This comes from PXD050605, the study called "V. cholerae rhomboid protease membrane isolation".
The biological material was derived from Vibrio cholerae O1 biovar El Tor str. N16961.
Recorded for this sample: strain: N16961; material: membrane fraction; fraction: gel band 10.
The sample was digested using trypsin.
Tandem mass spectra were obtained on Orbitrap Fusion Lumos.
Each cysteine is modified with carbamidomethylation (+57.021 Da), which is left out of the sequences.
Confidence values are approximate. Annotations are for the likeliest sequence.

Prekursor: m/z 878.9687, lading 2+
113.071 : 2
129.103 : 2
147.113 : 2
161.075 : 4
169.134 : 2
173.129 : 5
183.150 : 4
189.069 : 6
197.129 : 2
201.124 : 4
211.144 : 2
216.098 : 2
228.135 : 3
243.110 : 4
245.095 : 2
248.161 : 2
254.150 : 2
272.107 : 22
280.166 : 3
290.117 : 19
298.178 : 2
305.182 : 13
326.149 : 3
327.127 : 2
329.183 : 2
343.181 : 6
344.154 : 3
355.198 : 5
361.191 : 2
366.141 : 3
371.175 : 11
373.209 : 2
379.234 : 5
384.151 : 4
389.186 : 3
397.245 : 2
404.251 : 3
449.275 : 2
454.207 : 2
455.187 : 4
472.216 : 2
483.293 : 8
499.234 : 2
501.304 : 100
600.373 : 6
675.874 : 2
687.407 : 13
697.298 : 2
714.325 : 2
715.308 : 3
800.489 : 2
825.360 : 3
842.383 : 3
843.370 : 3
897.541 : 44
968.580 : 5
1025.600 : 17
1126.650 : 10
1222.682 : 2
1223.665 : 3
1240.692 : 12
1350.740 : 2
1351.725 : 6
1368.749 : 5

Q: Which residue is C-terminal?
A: K (lysine).

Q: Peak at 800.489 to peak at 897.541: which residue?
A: gap=97.052; residue=proline (P); residue mass=97.053

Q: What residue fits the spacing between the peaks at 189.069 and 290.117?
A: The two peaks differ by 101.048; this matches threonine (T), residue mass 101.048.

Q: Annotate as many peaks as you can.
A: 147.113 (y1) | 248.161 (y2) | 305.182 (y3) | 404.251 (y4) | 501.304 (y5) | 600.373 (y6) | 687.407 (y7) | 800.489 (y8) | 897.541 (y9) | 449.275 (y9++) | 968.580 (y10) | 1025.600 (y11) | 1126.650 (y12) | 1240.692 (y13) | 1368.749 (y14) | 189.069 (b2) | 290.117 (b3) | 389.186 (b4) | 129.103 (y1-H2O) | 483.293 (y5-H2O) | 1222.682 (y13-H2O) | 1223.665 (y13-NH3) | 1350.740 (y14-H2O) | 1351.725 (y14-NH3) | 675.874 (y14-H2O++) | 272.107 (b3-H2O) | 371.175 (b4-H2O) | 499.234 (b5-H2O) | 714.325 (b7-H2O) | 715.308 (b7-NH3) | 842.383 (b9-H2O) | 843.370 (b9-NH3) | 161.075 (a2) | 361.191 (a4) | 169.134 (internal-VP-CO) | 173.129 (internal-TV-CO) | 183.150 (internal-PI-CO) | 197.129 (internal-VP) | 201.124 (internal-TV) | 211.144 (internal-PI) | 216.098 (internal-NT) | 228.135 (internal-VQ) | 243.110 (internal-QN) | 254.150 (internal-PVG) | 280.166 (internal-PIS-H2O) | 298.178 (internal-PIS) | 329.183 (internal-TVQ) | 355.198 (internal-PVGT) | 397.245 (internal-PISV)

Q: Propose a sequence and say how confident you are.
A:
* GMTVQNTGAPISVPVGTK (confidence 99%)

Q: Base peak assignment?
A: m/z 501.304, ion y5, the last 5 residues (PVGTK), charge 1+.

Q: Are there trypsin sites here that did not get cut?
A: There are none.